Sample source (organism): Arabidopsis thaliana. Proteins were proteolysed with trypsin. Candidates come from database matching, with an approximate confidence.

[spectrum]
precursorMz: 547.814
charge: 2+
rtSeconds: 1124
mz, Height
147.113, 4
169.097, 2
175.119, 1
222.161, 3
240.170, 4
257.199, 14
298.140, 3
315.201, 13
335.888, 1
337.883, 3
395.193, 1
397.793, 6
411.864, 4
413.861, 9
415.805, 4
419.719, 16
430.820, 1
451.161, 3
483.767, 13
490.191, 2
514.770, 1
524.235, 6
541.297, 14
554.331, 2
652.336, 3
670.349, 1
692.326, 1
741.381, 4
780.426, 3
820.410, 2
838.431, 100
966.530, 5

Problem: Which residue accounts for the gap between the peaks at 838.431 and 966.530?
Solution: A gap of 128.099 fits lysine (K), residue mass 128.095.

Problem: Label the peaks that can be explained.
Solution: 147.113 = y1, 169.097 = internal PA, 240.170 = b2-NH3, 257.199 = b2, 298.140 = internal PAE, 315.201 = y3, 395.193 = internal PAEP, 419.719 = y8²⁺, 483.767 = y9²⁺, 524.235 = internal PAEPE, 541.297 = y5, 554.331 = b5, 652.336 = y6-H2O, 670.349 = y6, 741.381 = y7, 780.426 = b7, 820.410 = y8-H2O, 838.431 = y8, 966.530 = y9

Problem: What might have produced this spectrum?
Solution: KKPAEPEPAK (prob. 99%)

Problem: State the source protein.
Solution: Nucleic acid-binding, OB-fold-like protein (At2g40660, Q93VB0), residues 213 to 222 (other genes whose proteins hold it: 4).

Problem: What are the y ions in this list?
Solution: y1, y3, y5, y6, y7, y8 and y9.

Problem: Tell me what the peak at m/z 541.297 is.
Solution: m/z 541.297 is y5: the last 5 residues (PEPAK), charge 1+.